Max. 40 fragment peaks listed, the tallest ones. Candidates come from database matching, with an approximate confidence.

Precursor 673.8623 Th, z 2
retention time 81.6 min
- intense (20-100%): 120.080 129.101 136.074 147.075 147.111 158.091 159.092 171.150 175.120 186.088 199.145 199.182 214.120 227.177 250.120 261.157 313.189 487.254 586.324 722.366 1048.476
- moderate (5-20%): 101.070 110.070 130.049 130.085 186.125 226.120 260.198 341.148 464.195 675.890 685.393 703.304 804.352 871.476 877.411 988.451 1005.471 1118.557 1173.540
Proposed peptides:
1. VVNYWVVPENK (secure)
Modifications: none; Chemical formula: C64H95N15O17; Calculated mass: 1345.7030 Da; Cleavages seen: 8 of 10; Precursor neutral mass: 1345.710 Da
Fragment matches:
* 147.111 = y1
* 261.157 = y2
* 487.254 = y4
* 586.324 = y5
* 685.393 = y6
* 871.476 = y7
* 199.145 = b2
* 313.189 = b3
* 130.085 = y1-NH3
* 171.150 = a2
* 341.148 = int(PEN)
* 464.195 = int(NYW)
* 136.074 = immonium Y
* 159.092 = immonium W

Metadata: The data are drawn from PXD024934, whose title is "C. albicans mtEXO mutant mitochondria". The analysed material came from Candida albicans. Experimental condition: material: isolated mitochondria; extract: FASP trypsin digest. The protease here was trypsin. Acquired on LTQ Orbitrap Elite with HCD.